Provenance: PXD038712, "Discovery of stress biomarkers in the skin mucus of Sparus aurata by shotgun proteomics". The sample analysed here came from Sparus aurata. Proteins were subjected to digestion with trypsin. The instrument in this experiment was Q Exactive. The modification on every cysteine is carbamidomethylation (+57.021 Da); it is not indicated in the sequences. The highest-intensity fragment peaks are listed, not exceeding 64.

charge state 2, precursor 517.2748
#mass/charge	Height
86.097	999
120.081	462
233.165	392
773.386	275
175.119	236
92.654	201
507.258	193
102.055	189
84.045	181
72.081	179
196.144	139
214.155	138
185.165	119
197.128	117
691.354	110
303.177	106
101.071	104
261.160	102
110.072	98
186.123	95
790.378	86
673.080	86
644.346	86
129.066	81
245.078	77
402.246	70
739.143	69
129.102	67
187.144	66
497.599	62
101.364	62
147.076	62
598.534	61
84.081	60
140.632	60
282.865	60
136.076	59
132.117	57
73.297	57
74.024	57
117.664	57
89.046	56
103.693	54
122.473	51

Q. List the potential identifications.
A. LFEQNVQR
Est. probability: 98%
Next best: -

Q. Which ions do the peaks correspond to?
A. imm V at 72.081 | imm E-H2O at 84.045 | imm L/I at 86.097 | imm Q at 101.071 | imm E at 102.055 | imm F at 120.081 | y1+ at 175.119 | a2+ at 233.165 | b2+ at 261.160 | y2+ at 303.177 | y3+ at 402.246 | y5+ at 644.346 | y6+ at 773.386

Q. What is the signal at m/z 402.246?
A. At m/z 402.246: y3+, corresponding to the last 3 residues (VQR), charge 1+.